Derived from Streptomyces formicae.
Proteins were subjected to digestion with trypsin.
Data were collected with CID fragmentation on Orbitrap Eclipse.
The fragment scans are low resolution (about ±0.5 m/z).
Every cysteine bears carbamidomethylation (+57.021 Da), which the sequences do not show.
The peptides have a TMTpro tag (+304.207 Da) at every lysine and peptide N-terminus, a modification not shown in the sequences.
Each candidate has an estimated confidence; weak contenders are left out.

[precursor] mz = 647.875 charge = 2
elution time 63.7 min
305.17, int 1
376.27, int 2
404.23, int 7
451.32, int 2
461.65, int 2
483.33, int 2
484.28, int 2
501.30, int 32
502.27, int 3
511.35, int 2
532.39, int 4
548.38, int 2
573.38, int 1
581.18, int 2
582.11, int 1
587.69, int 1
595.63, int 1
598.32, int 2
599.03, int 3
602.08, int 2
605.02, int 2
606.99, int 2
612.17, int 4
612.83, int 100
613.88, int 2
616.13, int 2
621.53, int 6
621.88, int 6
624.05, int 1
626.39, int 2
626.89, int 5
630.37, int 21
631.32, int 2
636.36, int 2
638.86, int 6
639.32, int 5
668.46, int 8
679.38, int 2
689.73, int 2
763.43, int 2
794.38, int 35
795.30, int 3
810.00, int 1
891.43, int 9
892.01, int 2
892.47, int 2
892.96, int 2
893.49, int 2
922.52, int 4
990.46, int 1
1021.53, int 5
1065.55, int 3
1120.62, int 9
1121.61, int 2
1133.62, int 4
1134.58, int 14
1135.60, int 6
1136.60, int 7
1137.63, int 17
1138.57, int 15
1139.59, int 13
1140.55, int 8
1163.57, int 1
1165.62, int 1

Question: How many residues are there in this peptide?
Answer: Residue count: 8.

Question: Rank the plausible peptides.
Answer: VQFDQVVR
Match probability: 99%

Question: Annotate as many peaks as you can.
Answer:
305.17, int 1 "unassigned"
376.27, int 2 "unassigned"
404.23, int 7 "b1"
451.32, int 2 "unassigned"
461.65, int 2 "unassigned"
483.33, int 2 "y4-H2O"
484.28, int 2 "unassigned"
501.30, int 32 "y4"
502.27, int 3 "y4 M+1"
511.35, int 2 "unassigned"
532.39, int 4 "b2"
548.38, int 2 "unassigned"
573.38, int 1 "unassigned"
581.18, int 2 "unassigned"
582.11, int 1 "unassigned"
587.69, int 1 "unassigned"
595.63, int 1 "unassigned"
598.32, int 2 "unassigned"
599.03, int 3 "unassigned"
602.08, int 2 "unassigned"
605.02, int 2 "unassigned"
606.99, int 2 "unassigned"
612.17, int 4 "unassigned"
612.83, int 100 "unassigned"
613.88, int 2 "unassigned"
616.13, int 2 "unassigned"
621.53, int 6 "unassigned"
621.88, int 6 "unassigned"
624.05, int 1 "unassigned"
626.39, int 2 "unassigned"
626.89, int 5 "unassigned"
630.37, int 21 "unassigned"
631.32, int 2 "unassigned"
636.36, int 2 "unassigned"
638.86, int 6 "precursor-H2O 2+"
639.32, int 5 "unassigned"
668.46, int 8 "unassigned"
679.38, int 2 "unassigned"
689.73, int 2 "unassigned"
763.43, int 2 "unassigned"
794.38, int 35 "b4"
795.30, int 3 "b4 M+1"
810.00, int 1 "unassigned"
891.43, int 9 "y7"
892.01, int 2 "unassigned"
892.47, int 2 "unassigned"
892.96, int 2 "unassigned"
893.49, int 2 "unassigned"
922.52, int 4 "b5"
990.46, int 1 "unassigned"
1021.53, int 5 "b6"
1065.55, int 3 "unassigned"
1120.62, int 9 "b7"
1121.61, int 2 "b7 M+1"
1133.62, int 4 "unassigned"
1134.58, int 14 "unassigned"
1135.60, int 6 "unassigned"
1136.60, int 7 "unassigned"
1137.63, int 17 "unassigned"
1138.57, int 15 "unassigned"
1139.59, int 13 "unassigned"
1140.55, int 8 "unassigned"
1163.57, int 1 "unassigned"
1165.62, int 1 "unassigned"

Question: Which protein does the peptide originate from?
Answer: Thoeris protein ThsB TIR-like domain-containing protein (KY5_3708, A0A291QB50), residues 68 to 75.

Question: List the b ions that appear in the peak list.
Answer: b1, b2, b4, b5, b6 and b7.

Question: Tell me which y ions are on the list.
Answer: y4 and y7.